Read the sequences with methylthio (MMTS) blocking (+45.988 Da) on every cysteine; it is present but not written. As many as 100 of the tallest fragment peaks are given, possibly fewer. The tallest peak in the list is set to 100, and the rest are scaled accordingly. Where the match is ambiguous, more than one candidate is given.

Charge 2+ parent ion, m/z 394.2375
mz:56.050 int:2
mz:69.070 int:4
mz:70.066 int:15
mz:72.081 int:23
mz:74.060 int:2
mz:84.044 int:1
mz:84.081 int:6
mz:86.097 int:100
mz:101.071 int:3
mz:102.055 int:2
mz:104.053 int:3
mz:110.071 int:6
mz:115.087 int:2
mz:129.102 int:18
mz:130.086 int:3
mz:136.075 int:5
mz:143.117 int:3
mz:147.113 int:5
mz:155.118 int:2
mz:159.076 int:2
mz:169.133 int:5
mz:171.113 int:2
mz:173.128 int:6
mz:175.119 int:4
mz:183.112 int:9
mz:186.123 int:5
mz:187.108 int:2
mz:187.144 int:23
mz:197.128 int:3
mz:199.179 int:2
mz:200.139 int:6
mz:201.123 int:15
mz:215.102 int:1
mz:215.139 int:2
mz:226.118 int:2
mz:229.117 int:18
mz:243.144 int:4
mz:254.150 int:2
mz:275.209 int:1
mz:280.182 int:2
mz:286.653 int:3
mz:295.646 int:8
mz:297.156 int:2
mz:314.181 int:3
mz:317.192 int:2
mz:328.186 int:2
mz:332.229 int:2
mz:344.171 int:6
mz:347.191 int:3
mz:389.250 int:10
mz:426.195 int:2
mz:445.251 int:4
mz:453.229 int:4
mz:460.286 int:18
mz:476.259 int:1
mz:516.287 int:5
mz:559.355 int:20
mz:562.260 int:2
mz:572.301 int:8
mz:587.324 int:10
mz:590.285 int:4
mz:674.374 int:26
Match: IDVAGGKK
Confidence: 0.99
Elemental formula: C34H62N10O11
Mass error: +0.6 ppm
Bond coverage: 6 of 7
Species: Saccharomyces cerevisiae
Neutral mass: 786.460 Da
Cleavage: one end was not made by the enzyme
Order not shown by the fragments: I1-D2
Annotation:
L/I immonium	86.10
V immonium	72.08
y6	559.36
b2	229.12
y5	460.29
y1-H2O	129.10
a2	201.12
y4	389.25
K-NH3 immonium	84.08
y1	147.11
GK internal	186.12
GGK internal	243.14
VA-CO internal	143.12
AGGK internal	314.18
y1-NH3	130.09
b3	328.19
VA internal	171.11
DV-CO internal	187.11
y6(2+)	280.18
y3	332.23
DV internal	215.10
y2	275.21

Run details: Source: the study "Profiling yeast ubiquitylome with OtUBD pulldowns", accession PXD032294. Biological source: Saccharomyces cerevisiae. Cleaved with trypsin. These spectra were measured on Q Exactive.